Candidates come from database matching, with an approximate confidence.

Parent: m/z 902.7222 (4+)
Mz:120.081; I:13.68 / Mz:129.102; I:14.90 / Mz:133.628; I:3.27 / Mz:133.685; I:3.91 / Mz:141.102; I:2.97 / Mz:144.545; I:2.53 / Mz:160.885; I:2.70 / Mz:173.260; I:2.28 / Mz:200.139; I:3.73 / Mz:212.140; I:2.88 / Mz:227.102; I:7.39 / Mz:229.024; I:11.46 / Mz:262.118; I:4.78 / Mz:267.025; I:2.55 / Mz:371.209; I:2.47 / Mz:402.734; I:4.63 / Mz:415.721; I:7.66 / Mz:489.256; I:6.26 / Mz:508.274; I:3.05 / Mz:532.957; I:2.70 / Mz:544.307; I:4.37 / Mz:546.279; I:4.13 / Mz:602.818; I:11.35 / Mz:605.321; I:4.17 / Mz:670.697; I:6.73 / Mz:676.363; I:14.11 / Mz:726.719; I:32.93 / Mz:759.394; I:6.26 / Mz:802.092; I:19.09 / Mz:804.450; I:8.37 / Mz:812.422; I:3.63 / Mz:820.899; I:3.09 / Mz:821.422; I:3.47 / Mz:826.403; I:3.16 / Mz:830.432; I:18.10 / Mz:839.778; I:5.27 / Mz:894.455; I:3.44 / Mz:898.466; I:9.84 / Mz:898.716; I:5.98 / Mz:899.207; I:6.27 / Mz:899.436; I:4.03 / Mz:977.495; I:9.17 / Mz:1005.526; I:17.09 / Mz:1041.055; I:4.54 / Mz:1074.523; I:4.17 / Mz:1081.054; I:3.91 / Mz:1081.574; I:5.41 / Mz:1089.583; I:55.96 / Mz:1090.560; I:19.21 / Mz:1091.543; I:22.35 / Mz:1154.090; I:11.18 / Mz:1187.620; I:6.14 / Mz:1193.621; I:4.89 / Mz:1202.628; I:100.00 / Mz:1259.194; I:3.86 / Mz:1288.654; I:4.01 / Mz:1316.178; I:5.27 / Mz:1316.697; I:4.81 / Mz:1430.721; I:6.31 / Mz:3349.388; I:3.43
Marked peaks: 605.321 [y5], 676.363 [y6 +A], 804.450 [y7 +K], 402.734 [y7++], 1005.526 [y18++], 670.697 [y18+++], 1041.055 [y19++ +A], 1089.583 [y20++ +P], 726.719 [y20+++], 1154.090 [y21++ +E], 1202.628 [y22++ +P], 802.092 [y22+++], 839.778 [y23+++ +L], 1316.178 [y24++ +N], 544.307 [b5], 759.394 [b7 +TN], 830.432 [b8 +A], 415.721 [b8++], 977.495 [b9 +F], 489.256 [b9++], 1091.543 [b10 +N], 546.279 [b10++], 602.818 [b11++ +L], 1430.721 [b13 +PE], 1288.654 [b24++], 508.274 [y9-NH3++], 821.422 [y15-H2O++], 1081.054 [y20-NH3++], 1193.621 [y22-H2O++], 812.422 [b8-H2O], 1074.523 [b10-NH3], 1187.620 [b11-NH3], 898.466 [precursor-NH3++++], 200.139 [KA internal], 227.102 [PE internal], 262.118 [FN internal], 120.081 [imm(F)], 898.716 [precursor-NH3++++ isotope]
Best match: KSQSLTNAFNLPEPAPPRPSLSQDEVKAETIRS
Probability: 90%
Modifications: none
Bond coverage: 14 of 32
Neutral mass: 3606.860 Da
Peptide ends: one end was not made by the enzyme
Stretches of unproven order: K1-L5, T6-N7, P16-D24, E25-V26, E29-S33

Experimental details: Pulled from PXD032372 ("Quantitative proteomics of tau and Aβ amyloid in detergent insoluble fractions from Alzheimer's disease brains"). This one is from Homo sapiens. Conditions of this sample: material: frontal cortex; clinical group: Alzheimer's disease. The peptides result from digestion with Lys-N. Spectra were recorded on Orbitrap Eclipse using HCD fragmentation.